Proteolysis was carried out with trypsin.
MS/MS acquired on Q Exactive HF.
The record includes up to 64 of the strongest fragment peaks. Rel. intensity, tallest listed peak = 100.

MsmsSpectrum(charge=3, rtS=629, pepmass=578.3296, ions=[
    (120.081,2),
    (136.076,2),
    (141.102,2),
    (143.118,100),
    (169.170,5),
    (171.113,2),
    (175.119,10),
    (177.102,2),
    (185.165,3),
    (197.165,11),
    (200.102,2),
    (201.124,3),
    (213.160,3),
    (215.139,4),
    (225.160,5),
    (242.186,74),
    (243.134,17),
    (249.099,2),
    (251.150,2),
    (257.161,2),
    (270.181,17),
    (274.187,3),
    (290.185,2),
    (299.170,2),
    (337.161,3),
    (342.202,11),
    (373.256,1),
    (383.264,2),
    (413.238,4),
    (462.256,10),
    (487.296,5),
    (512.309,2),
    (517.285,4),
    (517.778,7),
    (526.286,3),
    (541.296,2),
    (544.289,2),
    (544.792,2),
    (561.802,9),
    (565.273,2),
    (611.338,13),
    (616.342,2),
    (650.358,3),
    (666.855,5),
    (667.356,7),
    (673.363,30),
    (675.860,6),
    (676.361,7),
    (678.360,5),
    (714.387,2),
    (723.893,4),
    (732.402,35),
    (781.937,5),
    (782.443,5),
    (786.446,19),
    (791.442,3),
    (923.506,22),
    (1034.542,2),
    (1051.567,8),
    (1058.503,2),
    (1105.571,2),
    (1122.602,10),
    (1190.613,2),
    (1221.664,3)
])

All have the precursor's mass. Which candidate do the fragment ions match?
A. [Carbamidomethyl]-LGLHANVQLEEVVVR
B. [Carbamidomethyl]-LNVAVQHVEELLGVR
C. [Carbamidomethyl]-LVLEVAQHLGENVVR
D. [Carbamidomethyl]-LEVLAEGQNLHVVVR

C; [Carbamidomethyl]-LVLEVAQHLGENVVR. The counts of b and y ions that match are 5 for A, 4 for B, 22 for C and 8 for D.

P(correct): 85%
Annotation: y1 (175.12) | y2 (274.19) | y3 (373.26) | y4 (487.30) | y5 (616.34) | y6 (673.36) | y7 (786.45) | y8 (923.51) | y8²⁺ (462.26) | y9 (1051.57) | y9²⁺ (526.29) | y10 (1122.60) | y10²⁺ (561.80) | y11 (1221.66) | y11²⁺ (611.34) | y12²⁺ (675.86) | y13²⁺ (732.40) | y14²⁺ (781.94) | b1 (171.11) | b2 (270.18) | b3 (383.26) | b4 (512.31) | y2-NH3 (257.16) | y9-NH3 (1034.54) | y9-H2O²⁺ (517.29) | y9-NH3²⁺ (517.78) | y10-NH3 (1105.57) | y12-H2O²⁺ (666.86) | y13-NH3²⁺ (723.89) | a1 (143.12) | a2 (242.19) | int. VL-CO (185.17) | int. AQ (200.10) | int. VL (213.16) | int. LE-CO (215.14) | int. LE (243.13) | int. HL (251.15) | int. VAQ (299.17) | int. AQH (337.16) | int. VLE (342.20) | int. LEVA (413.24) | y12-H2O²⁺ M+1 (667.36) | y12²⁺ M+1 (676.36) | y14²⁺ M+1 (782.44)